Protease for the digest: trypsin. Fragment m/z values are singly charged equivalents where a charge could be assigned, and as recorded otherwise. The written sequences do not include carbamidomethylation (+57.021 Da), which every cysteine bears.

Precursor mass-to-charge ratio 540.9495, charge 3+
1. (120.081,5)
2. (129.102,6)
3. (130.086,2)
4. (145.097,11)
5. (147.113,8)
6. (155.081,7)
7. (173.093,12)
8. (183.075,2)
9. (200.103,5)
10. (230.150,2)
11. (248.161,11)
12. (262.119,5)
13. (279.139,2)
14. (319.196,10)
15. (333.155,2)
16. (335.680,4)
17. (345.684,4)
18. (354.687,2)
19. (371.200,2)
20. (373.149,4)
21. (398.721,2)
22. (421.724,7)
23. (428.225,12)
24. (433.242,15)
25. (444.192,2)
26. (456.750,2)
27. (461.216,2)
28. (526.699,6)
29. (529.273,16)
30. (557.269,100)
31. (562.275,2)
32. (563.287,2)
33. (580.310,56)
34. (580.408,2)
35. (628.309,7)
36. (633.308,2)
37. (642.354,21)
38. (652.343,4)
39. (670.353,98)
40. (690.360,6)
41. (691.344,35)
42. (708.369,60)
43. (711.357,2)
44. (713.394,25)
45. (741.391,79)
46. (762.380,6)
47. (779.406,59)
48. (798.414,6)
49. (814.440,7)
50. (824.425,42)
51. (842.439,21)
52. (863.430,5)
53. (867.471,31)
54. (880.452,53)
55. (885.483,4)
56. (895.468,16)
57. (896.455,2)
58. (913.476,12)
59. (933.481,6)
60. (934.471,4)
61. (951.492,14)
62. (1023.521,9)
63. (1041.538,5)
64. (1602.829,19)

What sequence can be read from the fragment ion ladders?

The uncharged mass of the precursor at m/z 540.9495 (3+) is 1619.827 Da.

From the C-terminus, the y series, with water plus one proton (19.018) as its origin:
y1 147.113: +128.095 = K
y2 248.161: +101.048 = T
y3 319.196: +71.035 = A
y4 433.242: +114.046 = N
y5 580.310: +147.068 = F
y6 708.369: +128.059 = Q
y7 779.406: +71.037 = A
y8 880.452: +101.046 = T
y9 951.492: +71.040 = A
Remaining mass between the last y ion and MH+: 669.34 = unidentified residues

Reading the b ions from the N-terminus, with a proton (1.007) as the start:
b? 428.225: +427.218 = unidentified residues
b? 557.269: +129.044 = E
b? 670.353: +113.084 = L/I
b? 741.391: +71.038 = A
b? 842.439: +101.048 = T
b? 913.476: +71.037 = A
b? 1041.538: +128.062 = Q

The steps fix (427.218 Da)ELATAQFNATK, where a mass stands for residues that they leave open. L stands for leucine or isoleucine, which have the same mass.

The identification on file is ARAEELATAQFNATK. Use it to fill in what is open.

The gap of 427.218 is ARAE, calculated 427.218.
The peptide's calculated mass is 1619.827 Da.

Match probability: 99%
Interpreted peaks:
120.081	immonium F
129.102	y1-H2O+
130.086	y1-NH3+
145.097	int AT-CO
147.113	y1+
155.081	int AT-H2O
173.093	int AT
200.103	int AQ
230.150	y2-H2O+
248.161	y2+
262.119	int FN
279.139	b5++
319.196	y3+
333.155	int FNA
335.680	b6++
345.684	y6-H2O++
354.687	y6++
371.200	b7++
421.724	b8++
428.225	b4+
433.242	y4+
461.216	int AQFN
529.273	a5+
557.269	b5+
563.287	y5-NH3+
580.310	y5+
642.354	a6+
652.343	b6-H2O+
670.353	b6+
690.360	y6-H2O+
691.344	y6-NH3+
708.369	y6+
713.394	a7+
741.391	b7+
762.380	y7-NH3+
779.406	y7+
814.440	a8+
824.425	b8-H2O+
842.439	b8+
863.430	y8-NH3+
880.452	y8+
885.483	a9+
895.468	b9-H2O+
896.455	b9-NH3+
913.476	b9+
933.481	y9-H2O+
934.471	y9-NH3+
951.492	y9+
1023.521	b10-H2O+
1041.538	b10+